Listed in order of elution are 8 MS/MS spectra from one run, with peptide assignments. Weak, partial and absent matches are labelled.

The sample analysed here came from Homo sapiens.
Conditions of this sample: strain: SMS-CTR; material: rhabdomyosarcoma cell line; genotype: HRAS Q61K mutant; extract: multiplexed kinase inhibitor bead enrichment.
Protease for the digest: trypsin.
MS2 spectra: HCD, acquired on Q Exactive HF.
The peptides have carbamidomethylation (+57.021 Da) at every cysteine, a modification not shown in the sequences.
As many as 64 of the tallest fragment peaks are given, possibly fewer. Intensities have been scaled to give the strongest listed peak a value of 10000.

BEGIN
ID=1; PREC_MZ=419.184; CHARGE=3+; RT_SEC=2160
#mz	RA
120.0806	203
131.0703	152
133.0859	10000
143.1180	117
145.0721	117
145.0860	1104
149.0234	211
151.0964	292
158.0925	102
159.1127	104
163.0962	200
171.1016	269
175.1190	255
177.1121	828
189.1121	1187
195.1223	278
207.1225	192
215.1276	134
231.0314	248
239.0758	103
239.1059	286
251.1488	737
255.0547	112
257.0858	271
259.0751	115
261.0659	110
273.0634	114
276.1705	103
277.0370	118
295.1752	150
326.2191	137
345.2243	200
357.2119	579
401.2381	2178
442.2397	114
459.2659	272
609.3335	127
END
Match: none found

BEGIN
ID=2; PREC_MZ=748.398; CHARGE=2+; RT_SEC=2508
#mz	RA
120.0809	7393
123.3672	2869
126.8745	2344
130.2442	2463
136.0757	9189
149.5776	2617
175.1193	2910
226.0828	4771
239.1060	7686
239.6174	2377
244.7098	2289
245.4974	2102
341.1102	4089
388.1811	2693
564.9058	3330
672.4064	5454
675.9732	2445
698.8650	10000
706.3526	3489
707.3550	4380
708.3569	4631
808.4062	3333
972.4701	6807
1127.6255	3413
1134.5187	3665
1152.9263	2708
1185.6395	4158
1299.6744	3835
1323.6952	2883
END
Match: no confident match

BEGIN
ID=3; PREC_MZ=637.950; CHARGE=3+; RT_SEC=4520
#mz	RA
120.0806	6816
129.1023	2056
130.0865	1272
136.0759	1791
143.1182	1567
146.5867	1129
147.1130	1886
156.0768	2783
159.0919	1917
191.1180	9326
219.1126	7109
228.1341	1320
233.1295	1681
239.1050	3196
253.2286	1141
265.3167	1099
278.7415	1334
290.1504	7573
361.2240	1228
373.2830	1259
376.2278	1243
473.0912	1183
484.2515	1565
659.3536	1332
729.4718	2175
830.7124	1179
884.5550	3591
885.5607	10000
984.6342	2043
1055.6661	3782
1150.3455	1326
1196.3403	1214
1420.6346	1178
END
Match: no reliable match

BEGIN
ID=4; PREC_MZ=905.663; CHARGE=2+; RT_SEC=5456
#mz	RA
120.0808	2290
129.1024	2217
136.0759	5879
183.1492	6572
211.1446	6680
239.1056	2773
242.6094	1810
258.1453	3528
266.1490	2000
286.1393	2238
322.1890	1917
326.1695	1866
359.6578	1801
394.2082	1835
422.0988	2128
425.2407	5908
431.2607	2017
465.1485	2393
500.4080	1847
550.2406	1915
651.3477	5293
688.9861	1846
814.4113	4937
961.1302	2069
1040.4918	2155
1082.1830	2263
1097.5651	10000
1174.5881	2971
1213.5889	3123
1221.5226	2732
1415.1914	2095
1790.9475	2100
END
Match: no peptide assigned

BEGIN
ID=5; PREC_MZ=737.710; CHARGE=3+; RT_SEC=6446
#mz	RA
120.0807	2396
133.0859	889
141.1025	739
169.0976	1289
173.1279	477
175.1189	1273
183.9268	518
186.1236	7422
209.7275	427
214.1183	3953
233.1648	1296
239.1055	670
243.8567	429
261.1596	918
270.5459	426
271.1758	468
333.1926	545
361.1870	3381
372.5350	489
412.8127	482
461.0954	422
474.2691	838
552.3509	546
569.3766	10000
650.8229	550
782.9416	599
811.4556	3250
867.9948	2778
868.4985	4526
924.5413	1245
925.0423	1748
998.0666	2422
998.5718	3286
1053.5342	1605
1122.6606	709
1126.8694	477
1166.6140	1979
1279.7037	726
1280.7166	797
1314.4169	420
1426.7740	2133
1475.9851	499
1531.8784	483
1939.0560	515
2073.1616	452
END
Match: no confident match

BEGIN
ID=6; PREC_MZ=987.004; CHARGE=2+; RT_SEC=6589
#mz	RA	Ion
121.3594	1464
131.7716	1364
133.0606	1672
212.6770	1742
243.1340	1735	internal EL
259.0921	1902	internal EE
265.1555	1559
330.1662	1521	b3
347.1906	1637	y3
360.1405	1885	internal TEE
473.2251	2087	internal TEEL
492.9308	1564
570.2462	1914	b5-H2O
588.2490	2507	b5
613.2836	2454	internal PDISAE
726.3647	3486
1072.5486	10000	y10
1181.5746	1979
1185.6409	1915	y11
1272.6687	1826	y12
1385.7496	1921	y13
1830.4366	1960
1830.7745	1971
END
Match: LDTEELSLPDISAEIAEK (0.90)
Protein: Choline kinase alpha (CHKA, P35790) | Protein's organism: Homo sapiens

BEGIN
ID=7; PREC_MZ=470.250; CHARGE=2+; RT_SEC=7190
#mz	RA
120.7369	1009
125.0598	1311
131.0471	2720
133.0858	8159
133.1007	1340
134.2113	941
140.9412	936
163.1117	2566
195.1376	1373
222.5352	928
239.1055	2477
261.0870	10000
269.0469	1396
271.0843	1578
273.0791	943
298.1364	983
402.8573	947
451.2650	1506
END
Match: no peptide assigned

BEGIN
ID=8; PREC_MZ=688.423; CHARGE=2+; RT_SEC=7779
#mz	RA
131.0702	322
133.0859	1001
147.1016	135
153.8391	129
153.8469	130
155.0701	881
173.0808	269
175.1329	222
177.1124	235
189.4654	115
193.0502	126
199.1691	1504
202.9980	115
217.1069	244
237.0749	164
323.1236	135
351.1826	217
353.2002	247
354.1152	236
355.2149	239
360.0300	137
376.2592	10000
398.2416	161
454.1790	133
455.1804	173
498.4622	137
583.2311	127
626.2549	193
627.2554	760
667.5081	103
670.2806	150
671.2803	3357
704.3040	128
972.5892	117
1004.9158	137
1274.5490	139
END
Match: no reliable match